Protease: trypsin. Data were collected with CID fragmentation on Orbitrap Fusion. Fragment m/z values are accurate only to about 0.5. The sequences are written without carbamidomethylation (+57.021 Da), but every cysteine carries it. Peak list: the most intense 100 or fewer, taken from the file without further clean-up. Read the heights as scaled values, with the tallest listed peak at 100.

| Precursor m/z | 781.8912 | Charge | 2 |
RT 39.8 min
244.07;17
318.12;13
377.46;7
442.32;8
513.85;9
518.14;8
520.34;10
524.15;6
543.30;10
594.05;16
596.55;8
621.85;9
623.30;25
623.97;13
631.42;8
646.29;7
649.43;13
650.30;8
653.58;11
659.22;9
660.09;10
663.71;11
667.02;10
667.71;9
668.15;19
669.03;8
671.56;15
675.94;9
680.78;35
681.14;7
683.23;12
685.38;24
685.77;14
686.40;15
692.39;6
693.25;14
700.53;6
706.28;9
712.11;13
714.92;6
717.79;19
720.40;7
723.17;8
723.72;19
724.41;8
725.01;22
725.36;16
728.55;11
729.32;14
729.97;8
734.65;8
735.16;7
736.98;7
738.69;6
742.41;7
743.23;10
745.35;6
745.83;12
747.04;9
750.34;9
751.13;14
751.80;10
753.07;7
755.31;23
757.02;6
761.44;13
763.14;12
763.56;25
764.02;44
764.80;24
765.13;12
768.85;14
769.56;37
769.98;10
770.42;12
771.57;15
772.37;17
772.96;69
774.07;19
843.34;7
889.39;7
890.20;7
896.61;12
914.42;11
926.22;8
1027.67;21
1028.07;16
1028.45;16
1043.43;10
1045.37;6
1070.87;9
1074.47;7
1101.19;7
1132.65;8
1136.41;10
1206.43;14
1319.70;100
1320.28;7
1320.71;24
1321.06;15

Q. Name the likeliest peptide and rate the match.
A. AMDLSMKHEYLPK [confident, 99%]

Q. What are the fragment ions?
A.
y2+ 244.07
y4+ 520.34
y5+ 649.43
y8+ 1045.37
y9+ 1132.65
y10++ 623.30
y11++ 680.78
b3+ 318.12
b5+ 518.14
b9+ 1043.43
b10+ 1206.43
b11+ 1319.70
y7+ or b8+ 914.42
precursor-H2O++ 772.96